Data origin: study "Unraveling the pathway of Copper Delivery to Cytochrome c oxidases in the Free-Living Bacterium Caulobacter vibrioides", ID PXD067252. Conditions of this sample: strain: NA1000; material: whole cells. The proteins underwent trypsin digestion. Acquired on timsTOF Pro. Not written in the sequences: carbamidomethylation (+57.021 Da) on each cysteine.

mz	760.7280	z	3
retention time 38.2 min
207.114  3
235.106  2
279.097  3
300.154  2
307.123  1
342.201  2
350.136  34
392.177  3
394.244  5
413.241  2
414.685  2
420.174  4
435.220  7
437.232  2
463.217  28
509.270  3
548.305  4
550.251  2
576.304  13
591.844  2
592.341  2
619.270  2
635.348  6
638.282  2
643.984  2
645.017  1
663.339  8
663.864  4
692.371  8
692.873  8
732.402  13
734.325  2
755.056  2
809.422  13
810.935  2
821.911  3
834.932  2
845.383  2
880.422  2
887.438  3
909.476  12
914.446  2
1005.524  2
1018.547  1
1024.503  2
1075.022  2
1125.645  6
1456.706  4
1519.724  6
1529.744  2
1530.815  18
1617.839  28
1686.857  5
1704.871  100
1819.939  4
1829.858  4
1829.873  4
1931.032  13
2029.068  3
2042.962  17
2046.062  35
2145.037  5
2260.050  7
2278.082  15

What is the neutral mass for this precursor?
Neutral mass: 2279.162 Da; formula: (m/z − 1.00728) × 3.

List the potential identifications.
AYDLISSFGGSGPPAKPPTVYR
Reliability: almost certain, 99%

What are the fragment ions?
a2 = 207.114, b2 = 235.106, int YD = 279.097, int DLI = 342.201, b3 = 350.136, int PPAK = 394.244, a4 = 435.220, b4 = 463.217, a5 = 548.305, b5 = 576.304, y11++ = 591.844, int PAKPPT = 592.341, y5 = 635.348, b6 = 663.339, y13++ = 663.864, y14++ = 692.371, y14++ iso1 = 692.873, y6 = 732.402, prec-NH3+++ = 755.056, y16++ = 809.422, y18++ = 909.476, y10 = 1125.645, y15 = 1530.815, y16 = 1617.839, y17-H2O = 1686.857, y17 = 1704.871, y19 = 1931.032, y20-NH3 = 2029.068, y20 = 2046.062

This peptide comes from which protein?
Zinc uptake regulation protein (CCNA_00362, A0A0H3C4D3), residues 59 to 80.